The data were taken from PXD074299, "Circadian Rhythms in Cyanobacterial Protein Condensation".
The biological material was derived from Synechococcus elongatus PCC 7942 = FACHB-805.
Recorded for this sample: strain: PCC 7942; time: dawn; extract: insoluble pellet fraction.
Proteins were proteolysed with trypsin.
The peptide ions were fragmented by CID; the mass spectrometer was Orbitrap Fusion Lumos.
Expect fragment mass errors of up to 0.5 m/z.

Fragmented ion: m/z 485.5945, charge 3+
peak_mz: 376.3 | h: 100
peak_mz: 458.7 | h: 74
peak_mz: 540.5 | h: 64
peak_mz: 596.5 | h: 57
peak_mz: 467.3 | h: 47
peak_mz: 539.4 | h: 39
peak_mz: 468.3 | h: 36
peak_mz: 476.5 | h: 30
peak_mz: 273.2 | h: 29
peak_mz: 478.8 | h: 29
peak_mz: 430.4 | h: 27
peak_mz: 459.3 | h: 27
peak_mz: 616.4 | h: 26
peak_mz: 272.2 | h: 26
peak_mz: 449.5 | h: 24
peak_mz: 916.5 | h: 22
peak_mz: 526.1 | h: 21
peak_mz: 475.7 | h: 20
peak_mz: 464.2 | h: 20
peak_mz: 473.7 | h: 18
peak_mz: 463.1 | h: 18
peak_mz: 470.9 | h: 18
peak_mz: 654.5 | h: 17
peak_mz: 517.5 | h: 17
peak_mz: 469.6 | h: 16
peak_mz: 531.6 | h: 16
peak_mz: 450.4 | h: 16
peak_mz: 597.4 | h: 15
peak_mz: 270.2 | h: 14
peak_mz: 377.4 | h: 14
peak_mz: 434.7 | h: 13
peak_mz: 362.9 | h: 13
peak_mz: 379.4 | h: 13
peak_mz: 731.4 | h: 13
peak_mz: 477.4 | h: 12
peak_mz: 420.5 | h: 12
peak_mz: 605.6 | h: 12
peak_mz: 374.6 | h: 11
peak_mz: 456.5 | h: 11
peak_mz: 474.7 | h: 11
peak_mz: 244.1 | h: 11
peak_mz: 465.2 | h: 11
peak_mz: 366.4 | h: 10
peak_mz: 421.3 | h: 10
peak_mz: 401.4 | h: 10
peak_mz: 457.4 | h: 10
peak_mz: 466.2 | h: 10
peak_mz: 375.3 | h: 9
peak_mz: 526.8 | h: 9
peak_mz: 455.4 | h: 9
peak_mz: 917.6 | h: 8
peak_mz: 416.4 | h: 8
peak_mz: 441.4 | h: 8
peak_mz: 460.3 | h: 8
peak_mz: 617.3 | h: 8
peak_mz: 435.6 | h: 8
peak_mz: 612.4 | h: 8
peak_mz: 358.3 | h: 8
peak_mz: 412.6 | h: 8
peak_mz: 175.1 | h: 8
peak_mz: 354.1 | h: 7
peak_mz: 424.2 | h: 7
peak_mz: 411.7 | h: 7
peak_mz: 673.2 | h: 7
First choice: (tmt)-WAEDQGYK(tmt) (prob. 99%)
PTMs: a TMT 6/10/11-plex tag on the N-terminus and a TMT 6/10/11-plex tag on K8; Molecular formula: C61[13C]8H101N13[15N]2O19; Calculated mass: 1453.7607 Da; Share of listed intensity explained: 44%; Bond coverage: 6 of 7; Observed mass: 1453.762 Da
Ions assigned:
  270.2 y2^2
  358.3 y1-H2O
  362.9 y4^2
  366.4 b4^2
  376.3 y1
  377.4 y1 iso1
  416.4 b1
  420.5 y5^2
  430.4 b5^2
  458.7 b6^2
  539.4 y2
  540.5 b7^2
  596.5 y3
  597.4 y3 iso1
  616.4 b3
  617.3 b3 iso1
  731.4 b4
  916.5 b6
  917.6 b6 iso1